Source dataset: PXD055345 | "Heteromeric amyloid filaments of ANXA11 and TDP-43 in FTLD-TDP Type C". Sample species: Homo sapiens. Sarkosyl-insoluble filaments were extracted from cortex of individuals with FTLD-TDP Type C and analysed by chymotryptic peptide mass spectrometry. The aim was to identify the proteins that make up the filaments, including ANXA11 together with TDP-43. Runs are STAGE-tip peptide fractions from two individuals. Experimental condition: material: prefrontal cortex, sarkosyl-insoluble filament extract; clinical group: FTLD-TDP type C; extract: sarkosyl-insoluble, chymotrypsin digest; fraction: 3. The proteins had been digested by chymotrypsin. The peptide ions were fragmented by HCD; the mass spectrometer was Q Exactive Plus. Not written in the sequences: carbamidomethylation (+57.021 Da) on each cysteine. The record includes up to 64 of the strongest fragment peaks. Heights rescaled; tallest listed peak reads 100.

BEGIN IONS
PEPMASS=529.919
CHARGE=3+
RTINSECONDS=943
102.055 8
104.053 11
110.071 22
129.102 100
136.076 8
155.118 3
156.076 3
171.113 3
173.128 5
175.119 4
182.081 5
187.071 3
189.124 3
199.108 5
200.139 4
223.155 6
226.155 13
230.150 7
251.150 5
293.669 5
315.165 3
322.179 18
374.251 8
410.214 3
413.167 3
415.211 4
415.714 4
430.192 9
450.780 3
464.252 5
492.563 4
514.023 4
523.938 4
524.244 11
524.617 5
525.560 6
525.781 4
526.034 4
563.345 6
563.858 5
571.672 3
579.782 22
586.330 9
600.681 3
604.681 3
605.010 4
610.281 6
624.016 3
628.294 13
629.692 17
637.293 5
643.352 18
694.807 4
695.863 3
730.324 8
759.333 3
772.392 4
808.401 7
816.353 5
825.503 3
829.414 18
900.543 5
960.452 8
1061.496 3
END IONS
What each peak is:
m/z 175.119: y1+
m/z 374.251: y3+
m/z 586.330: y5+
m/z 293.669: y5++
m/z 643.352: y6+
m/z 322.179: y6++
m/z 772.392: y7+
m/z 829.414: y8+
m/z 415.211: y8++
m/z 960.452: y9+
m/z 1061.496: y10+
m/z 579.782: y11++
m/z 637.293: y12++
m/z 694.807: y13++
m/z 730.324: y14++
m/z 200.139: b2+
m/z 315.165: b3+
m/z 430.192: b4+
m/z 628.294: b6+
m/z 759.333: b7+
m/z 816.353: b8+
m/z 413.167: b4-NH3+
m/z 610.281: b6-H2O+
m/z 524.244: prec-NH3+++
m/z 171.113: int PT-CO
m/z 187.071: int AD
m/z 199.108: int PT
m/z 102.055: immonium E
m/z 104.053: immonium M
m/z 415.714: y8++ 13C
Rank 1: KADDPTMGEGPDKAR (confidence 0.99)
PTMs: none; Matched intensity: 45%; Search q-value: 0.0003; Species: Homo sapiens; Measured neutral mass: 1586.735 Da; Peptide ends: one end was not made by the enzyme; Stretches of unproven order: P11-D12, K13-A14